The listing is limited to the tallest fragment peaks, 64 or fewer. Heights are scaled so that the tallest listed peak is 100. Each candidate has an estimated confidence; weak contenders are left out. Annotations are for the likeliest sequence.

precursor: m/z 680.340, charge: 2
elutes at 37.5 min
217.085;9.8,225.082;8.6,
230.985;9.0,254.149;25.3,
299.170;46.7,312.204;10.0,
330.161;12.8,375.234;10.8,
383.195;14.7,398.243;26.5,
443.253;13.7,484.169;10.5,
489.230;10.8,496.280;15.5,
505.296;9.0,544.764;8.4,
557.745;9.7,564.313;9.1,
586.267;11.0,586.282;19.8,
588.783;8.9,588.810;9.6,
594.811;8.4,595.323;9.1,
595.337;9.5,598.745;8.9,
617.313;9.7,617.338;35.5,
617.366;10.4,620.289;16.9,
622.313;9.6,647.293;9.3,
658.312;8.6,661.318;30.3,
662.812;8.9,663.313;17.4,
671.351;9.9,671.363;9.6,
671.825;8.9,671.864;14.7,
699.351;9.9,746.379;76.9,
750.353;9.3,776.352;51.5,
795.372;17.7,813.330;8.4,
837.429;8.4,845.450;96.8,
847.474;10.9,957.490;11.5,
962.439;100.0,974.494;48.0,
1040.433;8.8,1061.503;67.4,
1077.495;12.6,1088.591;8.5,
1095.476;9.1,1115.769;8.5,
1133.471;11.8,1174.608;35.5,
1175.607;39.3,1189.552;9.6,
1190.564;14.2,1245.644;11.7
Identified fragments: y6 = 661.318 | y7 +D = 776.352 | y8 +W = 962.439 | y9 +V = 1061.503 | y10 +Q = 1189.552 | b2 +(cam)-LQ = 299.170 | b3 +V = 398.243 | b5 +WD = 699.351 | y10-H2O²⁺ = 586.282 | a5 = 671.351 | parent-NH3²⁺ = 671.825
Matches:
1. (cam)-LQVWDTAGQER	fair
Neutral mass: 1358.665 Da

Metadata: Sample from Homo sapiens. Sample conditions: strain: FreeStyle 293-F; material: cells; treatment: vehicle (DMSO); time: 10 min. For digestion, trypsin was used.